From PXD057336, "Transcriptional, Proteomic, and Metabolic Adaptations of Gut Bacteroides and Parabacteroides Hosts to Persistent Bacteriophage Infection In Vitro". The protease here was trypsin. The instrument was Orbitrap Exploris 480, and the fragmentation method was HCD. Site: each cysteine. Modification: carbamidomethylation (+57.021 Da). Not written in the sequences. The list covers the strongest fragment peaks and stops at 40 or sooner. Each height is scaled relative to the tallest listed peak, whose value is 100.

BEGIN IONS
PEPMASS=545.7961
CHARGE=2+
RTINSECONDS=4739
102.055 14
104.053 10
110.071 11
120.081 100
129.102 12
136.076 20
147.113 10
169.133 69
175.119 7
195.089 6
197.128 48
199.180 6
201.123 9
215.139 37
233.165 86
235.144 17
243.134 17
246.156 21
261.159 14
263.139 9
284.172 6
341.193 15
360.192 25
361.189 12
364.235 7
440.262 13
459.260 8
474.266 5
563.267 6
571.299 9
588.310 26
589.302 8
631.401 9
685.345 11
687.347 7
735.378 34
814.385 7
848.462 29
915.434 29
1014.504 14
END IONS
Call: EILFNIDAR (almost certain)
Elemental formula: C49H79N13O15; Calculated monoisotopic mass: 1089.5819 Da; Cleavages seen: 6 of 8; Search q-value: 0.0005; Observed mass: 1089.578 Da
Fragment assignments: 175.119 [y(1)] | 246.156 [y(2)] | 474.266 [y(4)] | 588.310 [y(5)] | 735.378 [y(6)] | 848.462 [y(7)] | 243.134 [b(2)] | 102.055 [a(1)] | 215.139 [a(2)] | 120.081 [F immonium]
Another precursor seems to contribute: FIPVYVTENMVGHK (3+), giving 147.113 [y(1)] | 261.159 [b(2)] | 284.172 [y(2)] | 341.193 [y(3)] | 440.262 [y(4)] | 571.299 [y(5)] | 685.345 [y(6)] | 814.385 [y(7)] | 915.434 [y(8)] | 1014.504 [y(9)]